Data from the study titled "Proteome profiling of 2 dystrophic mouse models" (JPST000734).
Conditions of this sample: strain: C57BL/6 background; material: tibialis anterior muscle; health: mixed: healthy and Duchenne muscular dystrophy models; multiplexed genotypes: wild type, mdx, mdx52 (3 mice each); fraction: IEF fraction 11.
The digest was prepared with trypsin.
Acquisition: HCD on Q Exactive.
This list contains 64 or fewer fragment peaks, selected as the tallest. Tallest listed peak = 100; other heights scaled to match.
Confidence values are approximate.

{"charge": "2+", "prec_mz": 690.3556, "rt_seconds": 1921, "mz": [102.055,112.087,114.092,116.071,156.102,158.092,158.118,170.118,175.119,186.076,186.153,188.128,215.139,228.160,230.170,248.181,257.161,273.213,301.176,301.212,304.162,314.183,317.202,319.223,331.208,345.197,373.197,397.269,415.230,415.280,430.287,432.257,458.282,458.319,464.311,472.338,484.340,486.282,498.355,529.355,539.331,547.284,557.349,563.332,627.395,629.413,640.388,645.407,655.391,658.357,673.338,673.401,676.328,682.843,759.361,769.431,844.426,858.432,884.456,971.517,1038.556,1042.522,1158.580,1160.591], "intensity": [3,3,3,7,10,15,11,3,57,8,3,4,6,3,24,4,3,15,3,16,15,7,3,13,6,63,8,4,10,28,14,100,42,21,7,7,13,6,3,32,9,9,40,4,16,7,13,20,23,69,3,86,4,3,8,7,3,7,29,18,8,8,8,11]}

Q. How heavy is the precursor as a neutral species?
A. 1378.697 Da, where the mass equals 2 times (m/z − 1.00728).

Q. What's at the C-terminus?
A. Arginine, R.

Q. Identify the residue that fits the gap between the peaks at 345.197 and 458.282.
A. Peak-to-peak difference 113.085; matches leucine or isoleucine (L/I), residue mass 113.084.

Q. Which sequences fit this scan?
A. {"[TMT6plex]-DLVM[Oxidation]EDTGVR": "99%"}

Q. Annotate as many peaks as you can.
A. [(432.257, "y4"), (658.357, "parent-CH4SO^2+"), (345.197, "b1"), (175.119, "y1"), (458.282, "b2"), (557.349, "b3"), (529.355, "a3"), (884.456, "b6-CH4SO"), (230.170, "cleaved tag"), (971.517, "y9-CH4SO"), (158.092, "y1-NH3"), (430.287, "a2"), (640.388, "b4-CH4SO"), (415.230, "y4-NH3"), (547.284, "y5"), (759.361, "y7-CH4SO"), (1042.522, "b8-CH4SO"), (769.431, "b5-CH4SO"), (858.432, "y8-CH4SO"), (314.183, "y3-NH3"), (331.208, "y3"), (676.328, "y6"), (102.055, "E immonium"), (317.202, "a1"), (257.161, "y2-NH3"), (112.087, "R-NH3 immonium")]